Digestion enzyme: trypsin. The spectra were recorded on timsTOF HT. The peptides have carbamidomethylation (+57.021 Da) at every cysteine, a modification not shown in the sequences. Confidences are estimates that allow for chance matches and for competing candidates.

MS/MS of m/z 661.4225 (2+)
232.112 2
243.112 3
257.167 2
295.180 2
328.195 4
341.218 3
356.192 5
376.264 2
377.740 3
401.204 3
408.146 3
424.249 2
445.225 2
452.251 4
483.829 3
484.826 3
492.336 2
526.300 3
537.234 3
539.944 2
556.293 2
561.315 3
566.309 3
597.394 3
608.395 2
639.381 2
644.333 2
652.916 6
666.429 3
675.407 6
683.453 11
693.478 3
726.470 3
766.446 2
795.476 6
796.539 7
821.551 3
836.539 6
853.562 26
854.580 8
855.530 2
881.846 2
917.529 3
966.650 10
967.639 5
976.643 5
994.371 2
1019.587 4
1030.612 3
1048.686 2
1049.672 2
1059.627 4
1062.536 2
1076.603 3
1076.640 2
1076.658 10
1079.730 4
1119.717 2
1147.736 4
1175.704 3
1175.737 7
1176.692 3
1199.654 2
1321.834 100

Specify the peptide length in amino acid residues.
Length: 13 residues.

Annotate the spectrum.
b3 = 243.112, a4 = 328.195, int. NLL = 341.218, b4 = 356.192, b5-NH3 = 452.251, y9++ = 483.829, b6 = 526.300, y11++ = 597.394, b7 = 639.381, precursor-NH3++ = 652.916, y6-NH3 = 666.429, y6 = 683.453, b8 = 795.476, y7 = 796.539, y8-NH3 = 836.539, y8 = 853.562, y9 = 966.650, b11-NH3 = 1059.627, b11 = 1076.658, y10 = 1079.730, a12 = 1147.736, b12 = 1175.737, precursor = 1321.834

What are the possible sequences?
GANLLGIRPIAVK
Estimated confidence: 0.99

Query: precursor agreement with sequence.
Using the theoretical m/z of 661.4194, one obtains an error of +4.8 ppm.

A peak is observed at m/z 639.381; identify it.
It is b7 at m/z 639.381: the first 7 residues (GANLLGI), charge 1+.